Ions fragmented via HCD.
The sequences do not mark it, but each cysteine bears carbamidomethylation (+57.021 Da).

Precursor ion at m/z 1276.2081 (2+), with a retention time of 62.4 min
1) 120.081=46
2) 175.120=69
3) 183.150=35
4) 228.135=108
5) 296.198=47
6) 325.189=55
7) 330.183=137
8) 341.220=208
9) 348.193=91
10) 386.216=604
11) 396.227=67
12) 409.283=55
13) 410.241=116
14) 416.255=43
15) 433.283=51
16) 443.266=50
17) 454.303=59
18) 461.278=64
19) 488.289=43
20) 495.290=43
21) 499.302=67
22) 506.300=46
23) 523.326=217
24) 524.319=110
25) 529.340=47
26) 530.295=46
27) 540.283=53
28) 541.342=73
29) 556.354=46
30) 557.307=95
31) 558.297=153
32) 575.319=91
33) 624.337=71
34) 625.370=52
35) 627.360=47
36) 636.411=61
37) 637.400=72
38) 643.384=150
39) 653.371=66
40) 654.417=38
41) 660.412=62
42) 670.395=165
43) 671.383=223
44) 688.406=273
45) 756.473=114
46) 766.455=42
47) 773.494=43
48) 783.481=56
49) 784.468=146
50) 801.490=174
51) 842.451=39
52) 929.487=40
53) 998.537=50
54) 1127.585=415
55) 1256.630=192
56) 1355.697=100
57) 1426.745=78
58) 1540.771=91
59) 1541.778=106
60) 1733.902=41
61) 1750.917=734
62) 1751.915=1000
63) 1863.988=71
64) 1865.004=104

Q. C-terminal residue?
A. Arginine (R)

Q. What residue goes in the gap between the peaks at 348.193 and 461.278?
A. Observed difference: 113.085. Matching residue: leucine or isoleucine (L/I). Residue mass: 113.084.

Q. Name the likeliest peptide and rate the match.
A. FSLINLLPINAVEPTSSQQIPNR - almost certain

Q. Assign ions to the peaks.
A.
120.081: imm(F)
175.120: y1
228.135: int. IN
325.189: int. PIN
330.183: b3-H2O
341.220: int. LIN
348.193: b3
386.216: y3
396.227: int. PINA
433.283: a4
443.266: b4-H2O
454.303: int. LINL
461.278: b4
499.302: y4
557.307: b5-H2O
558.297: b5-NH3
575.319: b5
624.337: int. PINAVE
627.360: y5
660.412: a6
670.395: b6-H2O
671.383: b6-NH3
688.406: b6
773.494: a7
783.481: b7-H2O
784.468: b7-NH3
801.490: b7
842.451: y7
929.487: y8
1127.585: y10
1256.630: y11
1355.697: y12
1426.745: y13
1540.771: y14
1541.778: y14 isotope
1733.902: y16-NH3
1750.917: y16
1751.915: y16 isotope
1863.988: y17
1865.004: y17 isotope

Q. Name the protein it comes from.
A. Probable methyltransferase-like protein 25 (METTL25, Q8N6Q8), residues 312 to 334.

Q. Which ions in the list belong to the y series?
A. y1, y3, y4, y5, y7, y8, y10, y11, y12, y13, y14, y16 and y17.

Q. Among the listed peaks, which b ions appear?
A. b3, b4, b5, b6 and b7.